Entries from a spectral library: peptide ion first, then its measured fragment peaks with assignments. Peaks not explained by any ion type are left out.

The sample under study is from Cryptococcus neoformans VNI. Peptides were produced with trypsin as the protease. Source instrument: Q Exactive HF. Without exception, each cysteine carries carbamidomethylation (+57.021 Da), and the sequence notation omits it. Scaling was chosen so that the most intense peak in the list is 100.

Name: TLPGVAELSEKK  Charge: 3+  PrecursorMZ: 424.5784
60.045 3 imm. S
70.066 24 imm. P
72.081 10 imm. V
74.060 2 y1(2+)
84.045 3 imm. E-H2O
84.081 5 imm. K-NH3
86.097 46 imm. L/I
102.055 1 imm. E
127.087 2 internal PG-CO
129.102 12 y1-H2O
130.086 4 y1-NH3
143.118 5 internal VA-CO
147.113 11 y1
155.082 13 internal PG
171.113 2 internal VA
173.128 55 internal LS-CO
187.144 100 a2
197.129 1 b2-H2O
201.123 21 internal LS
215.139 22 b2
254.150 9 internal PGV
275.208 4 y2
302.687 1 y5(2+)
325.187 3 internal PGVA
353.201 3 y10(3+)
454.230 6 internal PGVAE
480.769 1 y9(2+)
481.274 1 y9(2+)+i
491.283 4 y4
520.294 1 y10-H2O(2+)
529.298 24 y10(2+)
567.313 2 internal PGVAEL
604.365 3 y5
733.402 2 y6
804.445 3 y7
Posterior probability: 99%

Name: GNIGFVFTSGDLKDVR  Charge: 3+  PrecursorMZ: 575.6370
72.081 38 imm. V
74.061 4 imm. T
84.081 4 imm. K-NH3
86.097 100 imm. L/I
87.056 3 imm. N
88.040 3 imm. D
120.081 18 imm. F
155.045 8 b2-NH3
171.113 4 internal IG
172.071 46 b2
175.119 8 y1
200.139 3 internal NI-CO
205.097 6 internal GF
219.149 7 internal FV-CO
228.134 4 internal NI
247.144 6 internal FV
257.161 7 a3
274.187 43 y2
285.155 6 b3
286.139 15 internal GDL
304.165 7 internal GFV
325.150 10 b4-NH3
342.177 3 b4
472.218 4 b5-NH3
495.763 3 y9(2+)
569.298 10 y10(2+)
618.832 9 y11(2+)
720.876 10 y13(2+)
Posterior probability: 99%

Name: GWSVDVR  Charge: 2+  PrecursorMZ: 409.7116
60.045 17 imm. S
72.081 32 imm. V
159.092 6 imm. W
175.119 19 y1
216.113 82 a2
244.108 72 b2
274.187 79 y2
279.156 5 y5-H2O(2+)
389.215 19 y3
488.283 15 y4
575.314 100 y5
Posterior probability: 99%

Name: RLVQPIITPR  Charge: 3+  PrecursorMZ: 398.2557
70.066 89 imm. P
72.081 46 imm. V
74.061 3 imm. T
84.045 23 imm. Q-NH3
86.097 100 imm. L/I
101.071 12 imm. Q
175.119 12 y1
183.149 23 internal PI-CO
185.165 9 internal LV-CO
197.129 3 internal IT-H2O
211.144 6 internal PI
213.160 4 internal LV
215.139 4 internal IT
272.172 5 y2
369.261 16 b3
373.218 11 y3
468.293 4 y4-H2O
486.303 44 y4
497.319 37 b4
599.390 4 y5
696.441 5 y6
Posterior probability: 99%

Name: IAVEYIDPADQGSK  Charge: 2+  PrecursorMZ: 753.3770
70.066 11 imm. P
72.081 43 imm. V
86.097 48 imm. L/I
101.071 3 imm. Q
102.055 3 imm. E
129.103 6 y1-H2O
136.076 9 imm. Y
143.118 5 internal AV-CO
147.113 7 y1
157.134 20 a2
171.113 10 internal AV
185.129 100 b2
201.123 12 internal VE-CO
229.118 32 internal VE
249.159 3 internal YI-CO
265.118 3 internal EY-CO
277.155 3 internal YI
284.197 41 b3
291.166 9 y3
293.113 5 internal EY
300.156 14 internal AVE
385.245 12 a4
388.187 5 internal EYI-H2O
392.181 20 internal VEY
395.229 3 b4-H2O
401.217 3 y4-H2O
406.196 6 internal EYI
413.239 38 b4
419.226 14 y4
463.218 14 internal AVEY
505.265 4 internal VEYI
534.253 6 y5
547.261 3 y10(2+)
548.308 12 a5
558.290 3 b5-H2O
576.303 29 b5
661.391 4 a6
689.386 10 b6
702.342 45 y7
804.414 4 b7
817.369 22 y8
930.449 7 y9
Posterior probability: 99%